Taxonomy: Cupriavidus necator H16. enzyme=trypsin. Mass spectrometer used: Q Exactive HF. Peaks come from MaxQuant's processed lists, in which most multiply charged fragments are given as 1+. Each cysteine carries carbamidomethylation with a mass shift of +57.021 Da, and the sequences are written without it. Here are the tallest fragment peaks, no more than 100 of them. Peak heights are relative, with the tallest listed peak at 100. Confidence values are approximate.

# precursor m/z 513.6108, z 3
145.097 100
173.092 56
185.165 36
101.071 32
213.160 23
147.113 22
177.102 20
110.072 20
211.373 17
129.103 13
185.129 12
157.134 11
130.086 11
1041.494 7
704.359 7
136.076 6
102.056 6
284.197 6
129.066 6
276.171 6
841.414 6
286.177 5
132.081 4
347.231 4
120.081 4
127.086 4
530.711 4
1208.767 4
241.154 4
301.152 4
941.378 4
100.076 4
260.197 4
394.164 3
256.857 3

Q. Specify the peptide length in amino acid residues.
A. Number of residues: 14.

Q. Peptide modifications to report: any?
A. Nope.

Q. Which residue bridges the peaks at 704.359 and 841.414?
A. Spacing 137.055 -> histidine (H), residue mass 137.059.

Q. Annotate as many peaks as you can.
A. 147.113: y1 +K, 260.197: y2 +I, 347.231: y3 +S, 704.359: y6 +DNQ, 841.414: y7 +H, 1041.494: y9 +AE, 173.092: b2 +TA, 286.177: b3 +L, 129.103: y1-H2O, 130.086: y1-NH3, 145.097: a2, 157.134: internal AL-CO, 185.129: internal AL, 185.165: internal LV-CO, 213.160: internal LV, 284.197: internal ALV, 101.071: Q immonium, 102.056: E immonium, 110.072: H immonium

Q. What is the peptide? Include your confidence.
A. TALVIAEHDNQSIK - 99%

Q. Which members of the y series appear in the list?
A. y1, y2, y3, y6, y7 and y9.

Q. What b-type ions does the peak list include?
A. b2 and b3.

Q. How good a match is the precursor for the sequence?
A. Calculation gives m/z 513.6106, hence an error of +0.4 ppm.

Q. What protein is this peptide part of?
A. Electron transfer flavoprotein subunit alpha (fixB, Q0KDF9), residues 2 to 15.